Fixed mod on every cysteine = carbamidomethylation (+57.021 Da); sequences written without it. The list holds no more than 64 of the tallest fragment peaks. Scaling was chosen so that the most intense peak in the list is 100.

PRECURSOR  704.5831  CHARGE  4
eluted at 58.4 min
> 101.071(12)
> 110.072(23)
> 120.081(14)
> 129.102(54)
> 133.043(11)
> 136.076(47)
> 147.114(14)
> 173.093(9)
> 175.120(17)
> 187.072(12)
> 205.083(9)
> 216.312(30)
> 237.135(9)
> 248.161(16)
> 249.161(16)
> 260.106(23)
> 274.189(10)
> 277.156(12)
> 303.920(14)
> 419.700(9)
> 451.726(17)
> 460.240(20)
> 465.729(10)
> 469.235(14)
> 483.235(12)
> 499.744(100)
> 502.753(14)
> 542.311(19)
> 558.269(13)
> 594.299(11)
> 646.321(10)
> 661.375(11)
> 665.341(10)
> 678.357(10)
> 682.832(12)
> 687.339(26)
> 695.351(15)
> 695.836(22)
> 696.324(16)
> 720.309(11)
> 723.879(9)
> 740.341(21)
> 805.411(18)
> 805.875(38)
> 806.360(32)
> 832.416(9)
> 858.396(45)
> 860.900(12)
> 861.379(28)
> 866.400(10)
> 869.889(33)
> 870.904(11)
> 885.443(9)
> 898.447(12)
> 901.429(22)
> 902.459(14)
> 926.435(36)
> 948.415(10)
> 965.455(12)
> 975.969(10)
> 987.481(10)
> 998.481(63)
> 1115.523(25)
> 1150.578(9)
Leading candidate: KKNGNYCVLQMDQSYKPDENEVR - confident
Modified residues: only the fixed ones; Elemental formula: C118H187N35O41S2; Monoisotopic mass: 2814.3065 Da; Mass error: -1.1 ppm; Cleavages seen: 12 of 22; Protein match: Bifunctional purine biosynthesis protein ATIC (Atic, Q9CWJ9); Taxon: Mus musculus; Order not shown by the fragments: N3-N5, Y6-C7, Q13-K16, P17-D18, E19-E21
Annotation:
imm. Q 101.071
b2²⁺ 129.102
imm. C(cam) 133.043
imm. Y 136.076
y1 175.120
y2 274.189
b5 542.311
b10-H2O²⁺ 594.299
y5 646.321
y11²⁺ 682.832
y12²⁺ 740.341
y13²⁺ 805.875
y7 858.396
y14-H2O²⁺ 860.900
y14-NH3²⁺ 861.379
y14²⁺ 869.889
y15²⁺ 926.435
y16²⁺ 975.969

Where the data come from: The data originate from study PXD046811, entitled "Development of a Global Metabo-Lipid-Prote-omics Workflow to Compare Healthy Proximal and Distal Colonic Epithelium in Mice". The sample was prepared from Mus musculus. Sample details: genotype: wild type; health: healthy. Digestion was done with trypsin. Spectra were recorded on Q Exactive HF-X using HCD fragmentation.